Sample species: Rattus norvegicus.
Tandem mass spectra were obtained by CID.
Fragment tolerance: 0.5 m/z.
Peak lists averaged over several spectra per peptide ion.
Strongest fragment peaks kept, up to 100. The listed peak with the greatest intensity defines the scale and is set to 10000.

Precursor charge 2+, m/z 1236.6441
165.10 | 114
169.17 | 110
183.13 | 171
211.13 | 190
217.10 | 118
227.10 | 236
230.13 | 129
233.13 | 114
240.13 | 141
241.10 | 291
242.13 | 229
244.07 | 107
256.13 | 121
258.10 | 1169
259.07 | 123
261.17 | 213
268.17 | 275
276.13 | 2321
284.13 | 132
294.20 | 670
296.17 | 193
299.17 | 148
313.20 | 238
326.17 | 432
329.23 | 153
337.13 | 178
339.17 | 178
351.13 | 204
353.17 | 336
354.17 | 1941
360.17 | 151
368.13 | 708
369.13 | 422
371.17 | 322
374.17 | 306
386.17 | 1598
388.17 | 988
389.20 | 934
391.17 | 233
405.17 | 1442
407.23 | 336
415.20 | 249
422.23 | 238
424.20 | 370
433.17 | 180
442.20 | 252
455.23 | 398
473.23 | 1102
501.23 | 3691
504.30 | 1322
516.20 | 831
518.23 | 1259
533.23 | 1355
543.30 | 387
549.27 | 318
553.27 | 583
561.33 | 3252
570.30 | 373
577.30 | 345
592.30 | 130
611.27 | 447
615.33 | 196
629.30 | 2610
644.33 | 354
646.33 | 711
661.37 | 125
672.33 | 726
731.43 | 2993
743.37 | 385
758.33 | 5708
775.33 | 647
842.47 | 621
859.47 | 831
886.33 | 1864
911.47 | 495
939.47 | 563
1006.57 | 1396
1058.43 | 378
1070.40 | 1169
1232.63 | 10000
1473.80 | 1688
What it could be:
- Q(-17.03)EIFQEQLAAVPEFQGLGPLFK [secure, 99%]
Elemental formula: C117H174N26O33 | Calculated mass: 2471.2737 Da | Matched intensity: 66% | Bond coverage: 16 of 21 | Stretches of unproven order: Q1-E2, A10-V11, P12-E13, G16-L17, F21-K22
Matched peaks: 294.20 -> y2; 407.23 -> y3; 504.30 -> y4; 561.33 -> y5; 731.43 -> y7; 859.47 -> y8; 1006.57 -> y9; 1232.63 -> y11; 1473.80 -> y14; 241.10 -> b2; 354.17 -> b3; 501.23 -> b4; 629.30 -> b5; 758.33 -> b6; 886.33 -> b7; 1070.40 -> b9; 276.13 -> y2-H2O; 543.30 -> y5-H2O; 842.47 -> y8-NH3; 337.13 -> b3-NH3; 611.27 -> b5-H2O; 326.17 -> a3; 473.23 -> a4